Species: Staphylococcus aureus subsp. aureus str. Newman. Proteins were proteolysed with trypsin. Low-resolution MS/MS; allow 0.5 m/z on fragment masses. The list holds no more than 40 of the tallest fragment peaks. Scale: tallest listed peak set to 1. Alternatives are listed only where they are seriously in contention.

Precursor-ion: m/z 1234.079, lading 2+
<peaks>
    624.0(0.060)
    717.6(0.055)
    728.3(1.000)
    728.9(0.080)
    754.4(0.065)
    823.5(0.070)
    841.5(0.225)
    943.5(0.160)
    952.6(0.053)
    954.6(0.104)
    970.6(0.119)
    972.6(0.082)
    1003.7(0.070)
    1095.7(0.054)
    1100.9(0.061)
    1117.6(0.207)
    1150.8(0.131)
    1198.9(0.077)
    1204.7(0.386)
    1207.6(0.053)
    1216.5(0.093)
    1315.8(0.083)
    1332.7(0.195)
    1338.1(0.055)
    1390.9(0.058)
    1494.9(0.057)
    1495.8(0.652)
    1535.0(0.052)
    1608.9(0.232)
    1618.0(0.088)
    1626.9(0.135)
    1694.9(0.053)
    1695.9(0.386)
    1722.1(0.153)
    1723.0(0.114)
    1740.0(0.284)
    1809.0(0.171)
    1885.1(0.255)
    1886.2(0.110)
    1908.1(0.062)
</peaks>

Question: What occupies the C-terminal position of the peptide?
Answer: R (arginine).

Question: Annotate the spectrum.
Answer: 728.3 is y6 | 841.5 is y7 +L | 970.6 is y8 +E | 1117.6 is y9 +F | 1204.7 is y10 +S | 1332.7 is y11 +Q | 1495.8 is y12 +Y | 1608.9 is y13 +I | 1695.9 is y14 +S | 1809.0 is y15 +L | 1908.1 is y16 +V | 972.6 is b9 | 1626.9 is b14 | 1740.0 is b15 +L | 823.5 is y7-H2O | 952.6 is y8-H2O | 1315.8 is y11-NH3 | 754.4 is b7-H2O | 954.6 is b9-H2O | 1722.1 is b15-H2O | 1723.0 is b15-H2O isotope

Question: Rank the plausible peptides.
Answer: TNQDTVLSIYQSFELPEDDSR(+10.01) (99%)

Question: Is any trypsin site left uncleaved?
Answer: Missed cleavages: none.

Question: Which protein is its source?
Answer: Thioredoxin (NCTC8317_01881, A0AB74Q5Q8), residues 23 to 43 (shared; other genes: 5).

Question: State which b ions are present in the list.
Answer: b9, b14 and b15.